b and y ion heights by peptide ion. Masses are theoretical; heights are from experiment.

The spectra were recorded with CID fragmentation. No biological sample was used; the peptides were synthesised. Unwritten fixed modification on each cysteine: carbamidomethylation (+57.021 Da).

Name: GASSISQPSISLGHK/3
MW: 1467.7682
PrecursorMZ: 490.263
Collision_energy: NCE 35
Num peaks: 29
147.113 1 y(1)
171.100 1 y(3)^2+
216.098 4 b(3)
271.158 1 y(5)^2+
284.172 1 y(2)
303.130 3 b(4)
327.700 1 y(6)^2+
341.193 1 y(3)
371.216 1 y(7)^2+
416.214 15 b(5)
419.743 8 y(8)^2+
454.277 3 y(4)
503.246 3 b(6)
527.288 77 y(10)^2+
541.309 4 y(5)
583.830 35 y(11)^2+
627.346 18 y(12)^2+
631.305 1 b(7)
654.393 6 y(6)
661.839 7 b(14)^2+
670.862 100 y(13)^2+
706.381 1 y(14)^2+
728.357 1 b(8)
741.425 1 y(7)
815.389 1 b(9)
838.478 4 y(8)
928.473 1 b(10)
966.537 1 y(9)
1053.569 1 y(10)

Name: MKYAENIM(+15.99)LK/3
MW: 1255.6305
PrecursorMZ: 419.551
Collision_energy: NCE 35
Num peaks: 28
147.113 5 y(1)
204.120 1 y(3)^2+
212.107 1 b(3)^2+
247.625 1 b(4)^2+
260.143 22 b(2)
260.197 22 y(2)
260.662 22 y(4)^2+
312.147 17 b(5)^2+
317.683 13 y(5)^2+
369.168 10 b(6)^2+
382.205 7 y(6)^2+
407.232 83 y(3)
423.206 1 b(3)
425.710 2 b(7)^2+
494.243 5 b(4)
499.228 27 b(8)^2+
499.255 27 y(8)^2+
520.316 39 y(4)
555.770 18 b(9)^2+
563.302 100 y(9)^2+
623.286 11 b(5)
634.359 33 y(5)
737.329 10 b(6)
763.402 3 y(6)
834.439 2 y(7)
850.413 1 b(7)
997.448 2 b(8)
997.502 2 y(8)

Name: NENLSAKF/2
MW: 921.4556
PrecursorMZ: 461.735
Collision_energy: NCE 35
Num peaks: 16
166.086 44 y(1)
244.093 24 b(2)
294.181 11 y(2)
340.192 1 y(6)^2+
358.136 7 b(3)
365.218 19 y(3)
379.196 42 b(7)^2+
404.714 4 y(7)^2+
452.250 100 y(4)
471.220 11 b(4)
558.252 4 b(5)
565.334 11 y(5)
629.289 10 b(6)
679.377 49 y(6)
757.384 67 b(7)
808.420 2 y(7)

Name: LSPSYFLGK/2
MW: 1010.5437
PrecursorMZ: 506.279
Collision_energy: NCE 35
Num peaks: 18
147.113 1 y(1)
201.123 7 b(2)
204.134 1 y(2)
298.176 1 b(3)
314.179 1 y(5)^2+
317.218 1 y(3)
385.208 1 b(4)
406.221 100 y(7)^2+
449.737 2 y(8)^2+
464.287 1 y(4)
548.271 1 b(5)
627.350 1 y(5)
695.340 1 b(6)
714.382 1 y(6)
808.424 1 b(7)
811.435 30 y(7)
865.445 1 b(8)
898.467 1 y(8)

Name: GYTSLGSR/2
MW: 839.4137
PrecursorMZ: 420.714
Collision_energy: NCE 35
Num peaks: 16
175.119 4 y(1)
221.092 32 b(2)
260.148 1 y(5)^2+
262.151 9 y(2)
310.672 11 y(6)^2+
319.172 100 y(3)
322.140 32 b(3)
392.203 6 y(7)^2+
409.172 9 b(4)
432.257 21 y(4)
519.289 40 y(5)
522.256 72 b(5)
579.277 6 b(6)
620.336 85 y(6)
666.309 3 b(7)
783.400 1 y(7)

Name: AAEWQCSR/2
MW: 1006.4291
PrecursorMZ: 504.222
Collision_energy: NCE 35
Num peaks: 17
143.081 2 b(2)
175.119 5 y(1)
262.151 20 y(2)
272.124 20 b(3)
275.624 5 y(4)^2+
368.663 8 y(5)^2+
422.182 69 y(3)
433.185 66 y(6)^2+
458.203 28 b(4)
468.703 20 y(7)^2+
550.240 72 y(4)
586.262 30 b(5)
736.320 100 y(5)
746.293 7 b(6)
833.325 6 b(7)
865.362 36 y(6)
936.399 1 y(7)

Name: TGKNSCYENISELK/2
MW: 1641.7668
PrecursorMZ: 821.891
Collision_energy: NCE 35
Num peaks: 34
260.197 18 y(2)
287.171 8 b(3)
389.239 7 y(3)
401.214 19 b(4)
406.174 11 b(7)^2+
470.695 4 b(8)^2+
476.271 51 y(4)
488.246 10 b(5)
498.256 1 y(8)^2+
527.717 4 b(9)^2+
578.271 1 y(9)^2+
584.259 4 b(10)^2+
589.356 19 y(5)
627.775 4 b(11)^2+
648.277 21 b(6)
678.809 2 y(11)^2+
692.296 7 b(12)^2+
703.398 52 y(6)
742.856 95 y(12)^2+
748.838 12 b(13)^2+
771.367 25 y(13)^2+
811.340 15 b(7)
832.441 27 y(7)
940.383 29 b(8)
995.504 58 y(8)
1054.426 14 b(9)
1155.535 48 y(9)
1167.510 43 b(10)
1242.567 100 y(10)
1254.542 12 b(11)
1356.610 99 y(11)
1383.584 40 b(12)
1484.705 1 y(12)
1496.669 21 b(13)

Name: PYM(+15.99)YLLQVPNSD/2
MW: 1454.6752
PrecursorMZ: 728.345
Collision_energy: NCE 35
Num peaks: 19
221.077 1 y(2)
261.123 1 b(2)
335.120 1 y(3)
408.159 2 b(3)
432.173 71 y(4)
531.241 50 y(5)
571.222 3 b(4)
659.299 25 y(6)
684.306 26 b(5)
772.384 23 y(7)
797.390 30 b(6)
885.468 2 y(8)
925.449 54 b(7)
1024.517 100 b(8)
1048.531 2 y(9)
1121.570 1 b(9)
1195.566 1 y(10)
1235.613 1 b(10)
1322.645 1 b(11)

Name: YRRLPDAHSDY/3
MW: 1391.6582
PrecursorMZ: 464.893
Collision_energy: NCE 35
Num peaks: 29
182.081 23 y(1)
238.640 3 b(3)^2+
261.103 3 y(4)^2+
295.182 2 b(4)^2+
296.622 2 y(5)^2+
297.108 15 y(2)
320.172 2 b(2)
343.708 1 b(5)^2+
354.135 1 y(6)^2+
384.140 6 y(3)
401.222 40 b(6)^2+
436.741 6 b(7)^2+
459.204 65 y(8)^2+
476.273 1 b(3)
505.270 65 b(8)^2+
521.199 1 y(4)
537.254 1 y(9)^2+
548.786 28 b(9)^2+
589.357 3 b(4)
592.236 7 y(5)
606.299 100 b(10)^2+
615.305 21 y(10)^2+
686.410 1 b(5)
707.263 1 y(6)
801.437 3 b(6)
804.316 1 y(7)
872.474 1 b(7)
917.400 1 y(8)
1073.501 1 y(9)

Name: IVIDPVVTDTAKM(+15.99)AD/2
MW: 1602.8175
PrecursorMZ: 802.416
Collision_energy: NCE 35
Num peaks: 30
326.244 5 b(3)
352.117 7 y(3)
441.271 28 b(4)
480.212 14 y(4)
484.224 1 y(9)^2+
538.324 3 b(5)
551.249 13 y(5)
582.284 28 y(11)^2+
637.392 13 b(6)
639.798 9 y(12)^2+
652.297 16 y(6)
696.340 64 y(13)^2+
700.379 28 b(13)^2+
735.897 100 b(14)^2+
736.460 73 b(7)
745.874 10 y(14)^2+
767.324 21 y(7)
837.508 10 b(8)
868.372 55 y(8)
952.535 9 b(9)
967.440 22 y(9)
1053.583 40 b(10)
1066.509 6 y(10)
1124.620 11 b(11)
1163.561 95 y(11)
1252.715 22 b(12)
1278.588 41 y(12)
1391.672 23 y(13)
1399.750 3 b(13)
1470.787 1 b(14)

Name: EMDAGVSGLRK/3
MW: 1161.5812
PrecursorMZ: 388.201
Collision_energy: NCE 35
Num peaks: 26
147.113 1 y(1)
152.111 1 y(2)^2+
208.653 1 y(3)^2+
237.163 1 y(4)^2+
261.090 1 b(2)
280.679 10 y(5)^2+
303.214 1 y(2)
330.214 5 y(6)^2+
358.724 44 y(7)^2+
376.117 22 b(3)
394.243 16 y(8)^2+
416.298 1 y(3)
447.154 1 b(4)
451.756 100 y(9)^2+
473.319 4 y(4)
504.176 1 b(5)
508.745 4 b(10)^2+
517.277 2 y(10)^2+
560.352 1 y(5)
603.244 1 b(6)
659.420 1 y(6)
690.276 1 b(7)
716.441 1 y(7)
747.298 1 b(8)
787.478 1 y(8)
860.382 1 b(9)

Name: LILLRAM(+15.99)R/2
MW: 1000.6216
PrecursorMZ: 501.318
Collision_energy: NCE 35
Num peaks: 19
175.119 86 y(1)
227.175 65 b(2)
275.150 5 y(4)^2+
305.226 4 b(5)^2+
322.154 16 y(2)
331.692 8 y(5)^2+
340.259 41 b(3)
388.234 48 y(6)^2+
393.191 30 y(3)
414.262 22 b(7)^2+
444.776 19 y(7)^2+
453.344 17 b(4)
549.293 9 y(4)
609.445 27 b(5)
662.377 5 y(5)
680.482 28 b(6)
775.461 22 y(6)
827.517 100 b(7)
888.545 1 y(7)

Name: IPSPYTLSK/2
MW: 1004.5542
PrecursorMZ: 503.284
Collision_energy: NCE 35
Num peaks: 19
147.113 1 y(1)
211.144 7 b(2)
234.145 1 y(2)
298.176 3 b(3)
306.174 1 y(5)^2+
347.229 1 y(3)
354.700 4 y(6)^2+
395.229 1 b(4)
398.216 10 y(7)^2+
446.742 100 y(8)^2+
448.277 3 y(4)
558.292 1 b(5)
611.340 3 y(5)
659.340 1 b(6)
708.393 21 y(6)
772.424 1 b(7)
795.425 25 y(7)
859.456 1 b(8)
892.477 14 y(8)

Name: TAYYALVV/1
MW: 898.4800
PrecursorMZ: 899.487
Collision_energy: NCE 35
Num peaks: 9
330.239 1 y(3)
336.155 1 b(3)
401.276 1 y(4)
499.219 1 b(4)
564.339 1 y(5)
570.256 5 b(5)
683.340 39 b(6)
727.403 2 y(6)
782.408 100 b(7)